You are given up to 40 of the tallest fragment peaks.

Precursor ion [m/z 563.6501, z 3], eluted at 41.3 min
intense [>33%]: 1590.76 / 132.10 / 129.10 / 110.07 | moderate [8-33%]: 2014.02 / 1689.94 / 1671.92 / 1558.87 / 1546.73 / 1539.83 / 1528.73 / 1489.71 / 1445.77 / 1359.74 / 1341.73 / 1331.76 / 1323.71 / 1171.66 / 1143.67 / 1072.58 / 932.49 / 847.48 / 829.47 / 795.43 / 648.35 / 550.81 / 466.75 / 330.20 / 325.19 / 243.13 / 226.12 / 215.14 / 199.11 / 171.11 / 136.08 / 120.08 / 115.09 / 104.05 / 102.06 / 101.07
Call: VRYTQKAPQVSTPTL (prob. 0.99)
Mods: none
Elemental formula: C75H125N21O23
Precursor error: +1.6 ppm
Matched intensity: 37%
Bond coverage: 7 of 14
From protein: Albumin (Alb, P07724)
Protein's organism: Mus musculus
Measured neutral mass: 1687.928 Da
Interpreted peaks:
101.07 Q immonium
120.08 b2-NH3²⁺
132.10 y1
136.08 Y immonium
215.14 y2-H2O
325.19 int PQV
330.20 y3
648.35 b5
795.43 y14²⁺
829.47 b7-H2O
847.48 b7
1072.58 b9
1171.66 b10
1341.73 b12-H2O
1359.74 b12
1539.83 b14-H2O

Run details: Sampled organism(s): Mus musculus. These peptides were analyzed without prior protease digestion. Instrument | Q Exactive.